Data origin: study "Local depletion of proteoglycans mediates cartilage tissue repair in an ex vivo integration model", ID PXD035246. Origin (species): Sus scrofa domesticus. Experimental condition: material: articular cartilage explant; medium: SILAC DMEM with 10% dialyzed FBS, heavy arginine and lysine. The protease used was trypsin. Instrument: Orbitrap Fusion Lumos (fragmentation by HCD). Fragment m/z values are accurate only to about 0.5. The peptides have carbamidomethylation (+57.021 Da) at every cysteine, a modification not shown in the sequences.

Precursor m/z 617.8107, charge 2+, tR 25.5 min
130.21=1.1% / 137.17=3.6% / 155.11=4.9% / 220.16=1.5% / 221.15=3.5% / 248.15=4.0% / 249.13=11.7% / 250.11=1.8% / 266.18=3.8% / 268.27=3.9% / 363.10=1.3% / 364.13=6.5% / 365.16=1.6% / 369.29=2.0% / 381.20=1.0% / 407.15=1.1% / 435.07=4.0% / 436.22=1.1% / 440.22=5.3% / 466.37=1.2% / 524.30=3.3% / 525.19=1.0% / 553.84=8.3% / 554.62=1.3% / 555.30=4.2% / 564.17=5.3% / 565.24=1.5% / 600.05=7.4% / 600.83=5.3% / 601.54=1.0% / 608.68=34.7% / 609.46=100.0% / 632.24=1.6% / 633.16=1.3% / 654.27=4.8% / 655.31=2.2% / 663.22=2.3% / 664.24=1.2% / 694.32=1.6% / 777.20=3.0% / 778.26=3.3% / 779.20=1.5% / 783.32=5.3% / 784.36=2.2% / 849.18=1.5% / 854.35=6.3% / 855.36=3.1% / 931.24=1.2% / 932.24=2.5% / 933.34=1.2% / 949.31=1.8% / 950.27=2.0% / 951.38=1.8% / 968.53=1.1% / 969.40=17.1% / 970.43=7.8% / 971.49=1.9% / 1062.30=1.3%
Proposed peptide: QHDAEVDATLK[+8.0142]
Match probability: 99%
Alternatives: none
Mods: a heavy SILAC label on K11
Elemental formula: C45[13C]6H83N13[15N]2O20
Share of listed intensity explained: 52%
Backbone bonds with an ion: 9 of 10
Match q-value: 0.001
Precursor neutral mass: 1233.607 Da
Stretches of unproven order: A8-T9
What each peak is:
- 608.68: p-18(2+)
- 969.40: y9
- 249.13: b2-17
- 553.84: y10(2+)
- 970.43: y9 13C
- 364.13: b3-17
- 854.35: y8
- 440.22: y4
- 564.17: b5-17
- 783.32: y7
- 155.11: y1
- 654.27: y6
- 555.30: y5
- 248.15: b2-18
- 435.07: b4-17
- 268.27: y2
- 266.18: b2
- 137.17: y1-18
- 778.26: b7-17
- 855.36: y8 13C
- 777.20: b7-18
- 663.22: b6-17
- 655.31: y6 13C
- 784.36: y7 13C
- 950.27: b9-17
- 365.16: b3-17 13C
- 779.20: b7-17 13C
- 565.24: b5-17 13C
- 664.24: b6-17 13C
- 436.22: b4-17 13C